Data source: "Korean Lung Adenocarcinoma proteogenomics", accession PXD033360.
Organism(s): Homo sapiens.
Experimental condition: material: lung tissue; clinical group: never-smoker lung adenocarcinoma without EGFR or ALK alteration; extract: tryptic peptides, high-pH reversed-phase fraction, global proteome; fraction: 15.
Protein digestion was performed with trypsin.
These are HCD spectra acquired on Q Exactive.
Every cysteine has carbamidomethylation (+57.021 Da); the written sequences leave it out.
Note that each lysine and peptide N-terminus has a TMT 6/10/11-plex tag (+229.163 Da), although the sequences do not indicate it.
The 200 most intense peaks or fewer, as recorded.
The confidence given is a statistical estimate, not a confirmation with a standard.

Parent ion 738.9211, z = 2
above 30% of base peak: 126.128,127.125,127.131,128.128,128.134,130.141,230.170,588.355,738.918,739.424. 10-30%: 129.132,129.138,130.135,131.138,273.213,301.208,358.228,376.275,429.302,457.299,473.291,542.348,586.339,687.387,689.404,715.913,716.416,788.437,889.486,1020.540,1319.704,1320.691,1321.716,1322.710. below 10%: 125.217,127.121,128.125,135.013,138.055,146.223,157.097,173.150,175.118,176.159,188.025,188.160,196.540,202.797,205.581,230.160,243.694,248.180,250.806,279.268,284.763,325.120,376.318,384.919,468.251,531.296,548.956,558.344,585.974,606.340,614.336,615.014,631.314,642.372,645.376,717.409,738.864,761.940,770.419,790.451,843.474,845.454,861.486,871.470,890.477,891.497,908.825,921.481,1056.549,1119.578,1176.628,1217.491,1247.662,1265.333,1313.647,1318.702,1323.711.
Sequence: AGVETTTPS[Formyl]K
Confidence: 90%
Modified residues: formylation on S9
Elemental formula: C58[13C]8H111N13[15N]2O22
Monoisotopic mass: 1475.8237 Da
Matched intensity: 78%
Cleavages seen: 8 of 9
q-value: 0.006
Order not shown by the fragments: P8-S9
Explained peaks:
- 376.275: y(1) +K
- 588.355: y(3) +PS[Formyl]
- 689.404: y(4) +T
- 790.451: y(5) +T
- 891.497: y(6) +T
- 1020.540: y(7) +E
- 1176.628: y(9) +GV
- 301.208: b(1) +A
- 358.228: b(2) +G
- 457.299: b(3) +V
- 586.339: b(4) +E
- 687.387: b(5) +T
- 788.437: b(6) +T
- 889.486: b(7) +T
- 473.291: y(2)-H2O
- 770.419: b(6)-H2O
- 871.470: b(7)-H2O
- 273.213: a(1)
- 429.302: a(3)
- 558.344: a(4)
- 861.486: a(7)
- 738.918: p(2+)
- 157.097: internal-GV
- 230.170: whole tag
- 126.128: tag reporter
- 127.121: tag reporter
- 127.125: tag reporter
- 127.131: tag reporter
- 128.125: tag reporter
- 128.128: tag reporter
- 128.134: tag reporter
- 129.132: tag reporter
- 129.138: tag reporter
- 130.135: tag reporter
- 130.141: tag reporter
- 131.138: tag reporter
- 739.424: p(2+) M+1